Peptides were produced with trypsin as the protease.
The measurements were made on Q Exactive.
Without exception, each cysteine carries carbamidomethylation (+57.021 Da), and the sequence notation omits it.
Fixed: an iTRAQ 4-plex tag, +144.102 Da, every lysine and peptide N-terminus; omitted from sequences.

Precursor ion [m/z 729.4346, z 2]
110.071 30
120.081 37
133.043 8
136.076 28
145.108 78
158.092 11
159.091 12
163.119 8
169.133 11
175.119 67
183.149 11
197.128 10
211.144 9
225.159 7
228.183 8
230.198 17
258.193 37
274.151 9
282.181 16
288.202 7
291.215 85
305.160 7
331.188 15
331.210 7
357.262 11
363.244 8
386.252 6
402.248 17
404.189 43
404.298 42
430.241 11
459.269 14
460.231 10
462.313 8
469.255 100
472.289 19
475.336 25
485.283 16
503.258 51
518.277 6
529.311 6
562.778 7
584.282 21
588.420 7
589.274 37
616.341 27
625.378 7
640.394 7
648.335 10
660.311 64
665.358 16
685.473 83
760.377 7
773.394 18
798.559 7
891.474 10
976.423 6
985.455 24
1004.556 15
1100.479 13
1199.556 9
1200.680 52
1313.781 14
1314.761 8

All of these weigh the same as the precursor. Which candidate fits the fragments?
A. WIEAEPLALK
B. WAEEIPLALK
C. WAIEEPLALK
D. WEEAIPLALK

Candidate D, WEEAIPLALK.

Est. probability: 99%
Fragment assignments:
145.108  intact tag
159.091  imm W
282.181  AIP internal
291.215  y1
331.188  b1
404.298  y2
460.231  b2
475.336  y3
588.420  y4
589.274  b3
660.311  b4
685.473  y5
773.394  b5
798.559  y6